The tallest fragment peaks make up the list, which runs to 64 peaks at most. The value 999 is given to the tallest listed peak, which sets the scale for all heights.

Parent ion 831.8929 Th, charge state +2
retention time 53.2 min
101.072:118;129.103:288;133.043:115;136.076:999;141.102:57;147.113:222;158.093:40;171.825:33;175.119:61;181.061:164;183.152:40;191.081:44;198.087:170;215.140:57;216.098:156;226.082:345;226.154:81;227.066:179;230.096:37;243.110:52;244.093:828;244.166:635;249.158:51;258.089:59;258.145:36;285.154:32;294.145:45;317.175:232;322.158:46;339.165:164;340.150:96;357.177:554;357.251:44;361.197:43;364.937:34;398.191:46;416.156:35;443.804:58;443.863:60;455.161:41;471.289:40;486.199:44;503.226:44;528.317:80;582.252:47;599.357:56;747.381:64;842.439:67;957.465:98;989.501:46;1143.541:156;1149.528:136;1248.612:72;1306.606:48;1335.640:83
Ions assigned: y(1) = 147.113; y(2) = 244.166; y(3) = 357.251; y(4) = 471.289; y(5) = 528.317; y(6) = 599.357; y(8) = 842.439; y(9) = 957.465; y(10) = 1143.541; y(11) = 1306.606; b(2) = 244.093; b(3) = 357.177; y(1)-H2O = 129.103; y(2)-H2O = 226.154; b(2)-H2O = 226.082; b(2)-NH3 = 227.066; b(3)-H2O = 339.165; b(3)-NH3 = 340.150; a(1) = 101.072; a(2) = 216.098; int(AGN) = 243.110; int(GNL) = 285.154; int(WDN) = 416.156; Y immonium = 136.076
Matches:
1. QDLYWDNEAGNLPK: very strong, 99%
Molecular formula: C74H107N19O25; Calculated mass: 1661.7686 Da; Precursor error: +1.6 ppm; Matched intensity: 72%; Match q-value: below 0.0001; Precursor neutral mass: 1661.771 Da; Order taken from the database: Q1-D2, N7-E8
Looks chimeric with: APC(cam)SVC(cam)IETGVEWR/2 at m/z 832.38, with y(1) = 175.119; y(2) = 361.197; y(6) = 747.381; y(8) = 989.501; y(10) = 1248.612; y(11) = 1335.640

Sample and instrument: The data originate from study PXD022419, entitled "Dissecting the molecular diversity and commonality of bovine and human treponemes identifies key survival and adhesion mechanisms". Sample conditions: material: cell pellet. The protein sample was treated with trypsin for digestion. Tandem mass spectra were obtained on Q Exactive.